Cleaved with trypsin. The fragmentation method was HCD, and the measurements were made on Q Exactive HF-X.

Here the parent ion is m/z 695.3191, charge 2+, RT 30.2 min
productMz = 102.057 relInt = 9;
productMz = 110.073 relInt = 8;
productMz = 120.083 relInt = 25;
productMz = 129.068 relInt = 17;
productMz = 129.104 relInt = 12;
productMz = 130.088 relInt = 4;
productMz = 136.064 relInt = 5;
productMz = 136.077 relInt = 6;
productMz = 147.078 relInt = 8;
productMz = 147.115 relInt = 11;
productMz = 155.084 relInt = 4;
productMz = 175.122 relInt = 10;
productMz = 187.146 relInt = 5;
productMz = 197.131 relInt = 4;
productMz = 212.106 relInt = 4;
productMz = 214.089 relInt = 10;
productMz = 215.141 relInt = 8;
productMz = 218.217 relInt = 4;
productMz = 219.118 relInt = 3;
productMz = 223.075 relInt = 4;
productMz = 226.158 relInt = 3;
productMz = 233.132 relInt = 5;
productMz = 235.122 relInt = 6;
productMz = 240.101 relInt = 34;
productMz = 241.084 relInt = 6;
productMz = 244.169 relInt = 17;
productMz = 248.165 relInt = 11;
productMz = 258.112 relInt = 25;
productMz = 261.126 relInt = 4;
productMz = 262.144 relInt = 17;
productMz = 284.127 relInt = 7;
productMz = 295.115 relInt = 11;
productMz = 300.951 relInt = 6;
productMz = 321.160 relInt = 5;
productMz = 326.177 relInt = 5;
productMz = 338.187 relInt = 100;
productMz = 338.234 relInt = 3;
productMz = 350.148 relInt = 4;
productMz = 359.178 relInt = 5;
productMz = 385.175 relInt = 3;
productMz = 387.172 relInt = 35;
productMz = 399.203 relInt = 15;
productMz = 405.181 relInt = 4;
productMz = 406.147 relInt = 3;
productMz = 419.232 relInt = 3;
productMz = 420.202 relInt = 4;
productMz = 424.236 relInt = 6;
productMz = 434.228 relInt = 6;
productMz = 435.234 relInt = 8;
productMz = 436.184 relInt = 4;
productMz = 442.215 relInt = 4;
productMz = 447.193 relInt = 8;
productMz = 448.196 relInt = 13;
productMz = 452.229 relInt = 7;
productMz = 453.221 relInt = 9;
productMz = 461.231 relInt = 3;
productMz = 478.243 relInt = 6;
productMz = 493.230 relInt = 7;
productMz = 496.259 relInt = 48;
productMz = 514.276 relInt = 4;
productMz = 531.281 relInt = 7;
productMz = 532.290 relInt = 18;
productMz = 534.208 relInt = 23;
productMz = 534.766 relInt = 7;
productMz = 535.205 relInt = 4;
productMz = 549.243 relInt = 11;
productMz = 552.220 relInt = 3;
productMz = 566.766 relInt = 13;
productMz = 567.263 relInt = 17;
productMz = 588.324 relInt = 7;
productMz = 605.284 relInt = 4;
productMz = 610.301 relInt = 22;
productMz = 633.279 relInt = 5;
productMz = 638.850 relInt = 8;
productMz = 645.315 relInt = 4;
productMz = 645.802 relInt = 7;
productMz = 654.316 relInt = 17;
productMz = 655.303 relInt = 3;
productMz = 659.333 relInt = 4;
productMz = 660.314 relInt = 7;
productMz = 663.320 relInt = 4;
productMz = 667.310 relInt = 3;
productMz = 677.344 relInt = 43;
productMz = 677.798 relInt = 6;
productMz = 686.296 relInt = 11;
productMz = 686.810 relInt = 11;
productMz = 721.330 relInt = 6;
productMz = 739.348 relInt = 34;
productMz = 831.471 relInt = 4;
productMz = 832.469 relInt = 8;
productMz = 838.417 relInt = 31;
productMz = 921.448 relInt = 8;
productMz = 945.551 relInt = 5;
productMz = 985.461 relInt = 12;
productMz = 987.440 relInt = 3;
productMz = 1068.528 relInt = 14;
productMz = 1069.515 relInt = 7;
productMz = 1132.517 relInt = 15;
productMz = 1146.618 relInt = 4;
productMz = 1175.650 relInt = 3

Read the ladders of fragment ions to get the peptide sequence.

From precursor m/z 695.3191 and charge 2+, the neutral mass comes to 1388.624 Da.

In the y series, reading runs from the C-terminus and begins at water plus a proton (19.018):
y1 147.115: +128.097 = K
y2 262.144: +115.029 = D
y3 399.203: +137.059 = H
y4 496.259: +97.056 = P
y5 610.301: +114.042 = N
y6 739.348: +129.047 = E
y7 838.417: +99.069 = V
y8 985.461: +147.044 = M(+15.99)
y9 1132.517: +147.056 = F
Between the last y ion and the whole peptide (MH+): 257.11 = a gap that could be A + W, or E + Q

b series read N-terminus first; origin at a proton (1.007):
b2 258.112: +257.105 = a gap that could be A + W, or E + Q
b3 405.181: +147.069 = F
b4 552.220: +147.039 = M(+15.99)

From these steps alone: (257.105 Da)FM(ox)VENPHDK.

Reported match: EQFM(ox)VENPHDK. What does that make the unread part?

Gap 257.105 -> EQ (257.101)
Whole peptide: calculated 1388.603 Da, measured 1388.624.

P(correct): 0.99
Peak annotations:
147.115	y1 +K
262.144	y2 +D
399.203	y3 +H
496.259	y4 +P
610.301	y5 +N
739.348	y6 +E
838.417	y7 +V
985.461	y8 +M(ox)
493.230	y8++
1132.517	y9 +F
566.766	y9++
258.112	b2 +EQ
405.181	b3 +F
552.220	b4 +M(ox)
129.104	y1-H2O
130.088	y1-NH3
478.243	y4-H2O
721.330	y6-H2O
461.231	y8-CH4SO++
1068.528	y9-CH4SO
534.766	y9-CH4SO++
240.101	b2-H2O
241.084	b2-NH3
387.172	b3-H2O
534.208	b4-H2O
633.279	b5-H2O
102.057	a1
663.320	p-CH4SO++
686.810	p-NH3++
350.148	int PHD
110.073	imm. H
120.083	imm. F
567.263	y9++ iso1